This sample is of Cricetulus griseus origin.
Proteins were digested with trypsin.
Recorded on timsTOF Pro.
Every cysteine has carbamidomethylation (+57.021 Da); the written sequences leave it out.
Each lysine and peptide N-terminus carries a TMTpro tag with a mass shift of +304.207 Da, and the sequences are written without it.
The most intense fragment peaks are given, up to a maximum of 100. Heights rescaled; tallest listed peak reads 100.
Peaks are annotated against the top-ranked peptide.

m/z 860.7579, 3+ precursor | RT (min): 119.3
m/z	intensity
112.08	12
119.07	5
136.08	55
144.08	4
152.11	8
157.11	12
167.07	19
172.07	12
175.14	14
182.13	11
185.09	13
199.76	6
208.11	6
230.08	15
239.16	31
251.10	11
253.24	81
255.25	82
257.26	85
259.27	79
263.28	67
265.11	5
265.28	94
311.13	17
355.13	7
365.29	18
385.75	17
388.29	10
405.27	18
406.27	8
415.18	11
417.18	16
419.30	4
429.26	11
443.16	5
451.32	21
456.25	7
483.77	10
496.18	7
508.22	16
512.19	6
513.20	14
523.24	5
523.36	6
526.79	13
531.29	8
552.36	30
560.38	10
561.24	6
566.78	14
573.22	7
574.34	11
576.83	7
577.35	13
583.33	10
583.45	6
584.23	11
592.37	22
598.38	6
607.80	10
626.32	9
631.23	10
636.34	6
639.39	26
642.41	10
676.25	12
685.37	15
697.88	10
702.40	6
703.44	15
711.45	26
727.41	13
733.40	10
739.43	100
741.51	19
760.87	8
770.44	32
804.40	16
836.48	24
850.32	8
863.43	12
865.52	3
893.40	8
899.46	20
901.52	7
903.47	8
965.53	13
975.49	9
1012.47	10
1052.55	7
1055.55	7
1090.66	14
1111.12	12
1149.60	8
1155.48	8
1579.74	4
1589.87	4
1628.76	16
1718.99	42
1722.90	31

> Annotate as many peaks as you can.
451.32 = y1 +K | 552.36 = y2 +T | 639.39 = y3 +S | 770.44 = y4 +M | 1149.60 = y7 +SYE | 592.37 = b3 +ISS | 739.43 = b4 +F | 836.48 = b5 +P | 965.53 = b6 +E | 1052.55 = b7 +S | 566.78 = y7-NH3++ | 574.34 = b3-H2O | 136.08 = Imm-Y

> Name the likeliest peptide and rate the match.
1. ISSFPESESYSYEMSTK, firm

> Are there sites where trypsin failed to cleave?
No.

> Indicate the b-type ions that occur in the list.
b3, b4, b5, b6 and b7.

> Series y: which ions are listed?
y1, y2, y3, y4 and y7.